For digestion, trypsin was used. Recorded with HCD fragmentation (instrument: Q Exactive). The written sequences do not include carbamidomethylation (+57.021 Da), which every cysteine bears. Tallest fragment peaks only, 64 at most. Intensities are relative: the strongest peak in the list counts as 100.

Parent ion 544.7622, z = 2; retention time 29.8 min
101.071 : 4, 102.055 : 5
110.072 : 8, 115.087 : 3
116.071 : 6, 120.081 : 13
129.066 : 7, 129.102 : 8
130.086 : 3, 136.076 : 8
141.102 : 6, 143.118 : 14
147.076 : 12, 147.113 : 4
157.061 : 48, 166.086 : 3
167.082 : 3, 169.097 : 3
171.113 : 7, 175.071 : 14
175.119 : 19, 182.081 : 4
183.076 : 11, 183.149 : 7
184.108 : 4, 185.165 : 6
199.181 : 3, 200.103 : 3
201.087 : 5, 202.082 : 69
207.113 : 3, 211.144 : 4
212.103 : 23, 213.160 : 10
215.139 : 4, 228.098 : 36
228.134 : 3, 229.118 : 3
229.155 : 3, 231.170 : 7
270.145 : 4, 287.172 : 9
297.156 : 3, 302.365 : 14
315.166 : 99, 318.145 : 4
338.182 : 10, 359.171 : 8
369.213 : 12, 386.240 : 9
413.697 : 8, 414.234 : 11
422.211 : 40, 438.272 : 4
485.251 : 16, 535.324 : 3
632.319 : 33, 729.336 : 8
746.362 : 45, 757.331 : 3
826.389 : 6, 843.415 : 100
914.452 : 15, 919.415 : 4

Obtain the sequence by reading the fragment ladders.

Converting the precursor at m/z 544.7622 (2+) to neutral mass gives 1087.510 Da.

Beginning at water plus a proton (19.018), read the y ions from the C-terminus:
y1 175.119: +156.101 = R
y2 338.182: +163.063 = Y
y3 485.251: +147.069 = F
y4 632.319: +147.068 = F
y5 746.362: +114.043 = N
y6 843.415: +97.053 = P
y7 914.452: +71.037 = A
Between the last y ion and the whole peptide (MH+): 174.07 = perhaps S + S

Putting the steps together: [gap 174.07]APNFFYR. This is not a full sequence.

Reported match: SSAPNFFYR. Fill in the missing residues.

Gap 174.07 -> SS (174.064)
Whole peptide: calculated 1087.509 Da, measured 1087.510.

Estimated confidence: very strong, 99%
Annotated peaks: 120.081 imm F | 136.076 imm Y | 141.102 int(AP-CO) | 147.076 a(2) | 157.061 b(2)-H2O | 169.097 int(AP) | 175.071 b(2) | 175.119 y(1) | 184.108 int(PN-CO) | 212.103 int(PN) | 228.098 b(3)-H2O | 338.182 y(2) | 359.171 int(PNF) | 413.697 y(6)-NH3^2+ | 422.211 y(6)^2+ | 485.251 y(3) | 632.319 y(4) | 729.336 y(5)-NH3 | 746.362 y(5) | 826.389 y(6)-NH3 | 843.415 y(6) | 914.452 y(7)